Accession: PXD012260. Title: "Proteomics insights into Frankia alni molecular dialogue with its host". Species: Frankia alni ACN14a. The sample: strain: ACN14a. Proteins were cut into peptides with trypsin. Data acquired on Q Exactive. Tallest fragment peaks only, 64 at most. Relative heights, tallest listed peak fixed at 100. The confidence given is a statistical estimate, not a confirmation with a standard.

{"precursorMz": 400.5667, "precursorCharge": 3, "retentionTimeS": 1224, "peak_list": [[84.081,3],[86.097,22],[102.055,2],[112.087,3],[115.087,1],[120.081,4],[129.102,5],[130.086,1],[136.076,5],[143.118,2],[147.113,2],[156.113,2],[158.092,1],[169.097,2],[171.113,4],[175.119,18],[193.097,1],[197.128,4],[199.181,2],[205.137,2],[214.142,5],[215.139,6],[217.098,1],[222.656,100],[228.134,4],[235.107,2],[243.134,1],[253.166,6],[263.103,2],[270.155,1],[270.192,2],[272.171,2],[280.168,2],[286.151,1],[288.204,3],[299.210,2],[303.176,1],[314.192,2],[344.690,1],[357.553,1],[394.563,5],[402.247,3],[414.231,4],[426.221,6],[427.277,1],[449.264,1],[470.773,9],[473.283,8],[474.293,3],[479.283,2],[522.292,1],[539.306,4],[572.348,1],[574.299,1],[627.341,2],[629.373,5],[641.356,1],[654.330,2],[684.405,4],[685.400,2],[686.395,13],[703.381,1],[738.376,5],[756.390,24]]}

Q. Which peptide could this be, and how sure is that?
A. EILREDLRR
How sure: secure, 99%

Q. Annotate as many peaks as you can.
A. {"L/I immonium": 86.097, "a(1)": 102.055, "R-NH3 immonium": 112.087, "y(1)-NH3": 158.092, "y(1)": 175.119, "y(3)-NH3²⁺": 214.142, "a(2)": 215.139, "y(3)²⁺": 222.656, "b(2)": 243.134, "internal LR": 270.192, "y(4)²⁺": 280.168, "internal RE": 286.151, "y(2)-NH3": 314.192, "y(5)²⁺": 344.690, "y(8)³⁺": 357.553, "p-H2O³⁺": 394.563, "y(6)-NH3²⁺": 414.231, "y(3)-NH3": 427.277, "y(7)-NH3²⁺": 470.773, "y(7)²⁺": 479.283, "b(5)": 641.356, "b(6)-H2O": 738.376, "b(6)": 756.390}